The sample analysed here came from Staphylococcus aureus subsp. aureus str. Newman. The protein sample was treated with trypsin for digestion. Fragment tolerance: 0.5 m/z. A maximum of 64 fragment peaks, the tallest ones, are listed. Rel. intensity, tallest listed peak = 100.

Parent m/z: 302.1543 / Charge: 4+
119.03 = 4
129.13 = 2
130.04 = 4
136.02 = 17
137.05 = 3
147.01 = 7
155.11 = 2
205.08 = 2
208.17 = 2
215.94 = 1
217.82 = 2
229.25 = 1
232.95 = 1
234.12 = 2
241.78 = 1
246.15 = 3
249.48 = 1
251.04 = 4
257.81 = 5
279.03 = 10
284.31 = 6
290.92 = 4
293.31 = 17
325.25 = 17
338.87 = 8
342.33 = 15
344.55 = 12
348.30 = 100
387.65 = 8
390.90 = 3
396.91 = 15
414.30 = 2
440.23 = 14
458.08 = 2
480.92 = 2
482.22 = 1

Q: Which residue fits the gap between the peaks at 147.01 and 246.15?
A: gap=99.14; residue=valine (V); residue mass=99.07

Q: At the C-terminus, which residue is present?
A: Lysine [K].

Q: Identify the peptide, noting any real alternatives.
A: YSKEHEWVK (99%)

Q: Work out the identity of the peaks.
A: 129.13: y1-H2O; 130.04: y1-NH3; 136.02: Y immonium; 147.01: y1; 246.15: y2; 251.04: b2; 348.30: y8 3+; 387.65: b6 2+; 480.92: b7 2+

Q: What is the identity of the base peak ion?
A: The identity of the m/z 348.30 peak is y8 3+: the last 8 residues (SKEHEWVK), charge 3+.

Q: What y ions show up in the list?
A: y1, y2 and y8.

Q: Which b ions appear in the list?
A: b2, b6 and b7.

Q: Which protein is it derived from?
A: Glycine cleavage system H protein (gcvH, A6QFB6), residues 9 to 17.